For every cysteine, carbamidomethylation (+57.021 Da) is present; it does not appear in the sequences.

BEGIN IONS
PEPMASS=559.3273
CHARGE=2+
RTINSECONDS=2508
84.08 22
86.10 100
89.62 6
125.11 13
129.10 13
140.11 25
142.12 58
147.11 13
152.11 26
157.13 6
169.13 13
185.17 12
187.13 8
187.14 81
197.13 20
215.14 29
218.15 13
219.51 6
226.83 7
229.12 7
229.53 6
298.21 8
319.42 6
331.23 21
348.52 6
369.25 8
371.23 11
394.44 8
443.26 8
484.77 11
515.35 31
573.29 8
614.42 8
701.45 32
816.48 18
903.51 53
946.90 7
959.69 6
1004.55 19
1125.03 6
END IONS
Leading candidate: LTSDSVK[Propionyl]LAK - high
Mods: propionylation on K7; Monoisotopic mass: 1116.6390 Da; Precursor error: +0.9 ppm; Explained intensity: 67%; Observed mass: 1116.640 Da
Fragment assignments: {"86.10": "imm. L/I", "187.14": "a2", "903.51": "y8", "701.45": "y6", "515.35": "y4", "215.14": "b2", "84.08": "imm. K-NH3", "331.23": "y3", "197.13": "b2-H2O", "1004.55": "y9", "816.48": "y7", "147.11": "y1", "129.10": "y1-H2O", "218.15": "y2", "371.23": "internal-SVK[Propionyl]", "443.26": "y8-H2O++", "369.25": "internal-K[Propionyl]LA", "298.21": "internal-K[Propionyl]L", "614.42": "y5"}

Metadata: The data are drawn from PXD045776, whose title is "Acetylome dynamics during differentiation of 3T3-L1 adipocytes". Taxon: Mus musculus. Recorded for this sample: strain: 3T3-L1; material: differentiating adipocyte cells; extract: acetyl-lysine peptide immunoaffinity enrichment. Digestion of the proteins employed trypsin. Measured on Q Exactive HF.